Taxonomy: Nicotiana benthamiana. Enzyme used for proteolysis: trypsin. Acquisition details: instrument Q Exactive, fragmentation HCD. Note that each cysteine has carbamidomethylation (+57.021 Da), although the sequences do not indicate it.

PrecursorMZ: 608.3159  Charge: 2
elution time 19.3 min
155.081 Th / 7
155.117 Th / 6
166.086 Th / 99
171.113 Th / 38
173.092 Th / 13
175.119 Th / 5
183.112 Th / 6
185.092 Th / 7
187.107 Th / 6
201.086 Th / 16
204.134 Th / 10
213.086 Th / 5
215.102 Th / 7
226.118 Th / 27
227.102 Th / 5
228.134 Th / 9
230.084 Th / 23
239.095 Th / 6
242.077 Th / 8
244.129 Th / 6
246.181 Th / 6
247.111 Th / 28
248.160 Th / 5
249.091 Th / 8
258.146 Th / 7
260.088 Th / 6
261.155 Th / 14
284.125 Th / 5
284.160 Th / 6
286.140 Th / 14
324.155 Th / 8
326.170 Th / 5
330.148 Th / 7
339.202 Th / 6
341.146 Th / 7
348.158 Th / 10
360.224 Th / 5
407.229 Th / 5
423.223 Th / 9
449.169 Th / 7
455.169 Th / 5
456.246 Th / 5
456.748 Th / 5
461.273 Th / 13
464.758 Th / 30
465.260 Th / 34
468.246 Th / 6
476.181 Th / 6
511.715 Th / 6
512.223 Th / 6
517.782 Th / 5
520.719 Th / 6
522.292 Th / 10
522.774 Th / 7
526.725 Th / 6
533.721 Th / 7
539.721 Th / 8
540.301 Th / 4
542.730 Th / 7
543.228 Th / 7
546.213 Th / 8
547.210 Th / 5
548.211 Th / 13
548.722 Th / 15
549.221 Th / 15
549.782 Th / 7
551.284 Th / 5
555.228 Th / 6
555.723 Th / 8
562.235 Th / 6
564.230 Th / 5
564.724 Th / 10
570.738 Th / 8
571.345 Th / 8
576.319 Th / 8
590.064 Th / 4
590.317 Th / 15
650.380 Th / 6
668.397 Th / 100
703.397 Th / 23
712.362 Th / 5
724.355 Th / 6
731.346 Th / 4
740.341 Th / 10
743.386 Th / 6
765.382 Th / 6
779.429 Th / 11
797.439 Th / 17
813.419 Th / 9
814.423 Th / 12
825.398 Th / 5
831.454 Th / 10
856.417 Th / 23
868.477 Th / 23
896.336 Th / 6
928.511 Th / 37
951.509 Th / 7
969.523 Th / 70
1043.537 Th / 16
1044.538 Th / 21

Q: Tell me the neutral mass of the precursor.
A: The calculation (m/z − 1.00728) × 2 returns 1214.617 Da.

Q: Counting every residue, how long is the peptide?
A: A total of 11 residues.

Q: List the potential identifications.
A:
1. VM(ox)TAEPPEVVK | firm

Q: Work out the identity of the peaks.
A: 668.40 y6; 969.52 y9; 247.11 b2; 868.48 y8; 797.44 y7; 779.43 y7-H2O; 522.29 int(PPEVV); 348.16 b3; 423.22 int(PPEV); 324.16 int(EPP); 576.32 precursor-CH4SO(2+); 571.35 y5; 549.78 y10-H2O(2+); 951.51 y9-H2O; 449.17 int(M(ox)TAE); 330.15 b3-H2O; 246.18 y2; 183.11 b2-CH4SO; 284.16 b3-CH4SO; 326.17 int(PEV)

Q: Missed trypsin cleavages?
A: It has none.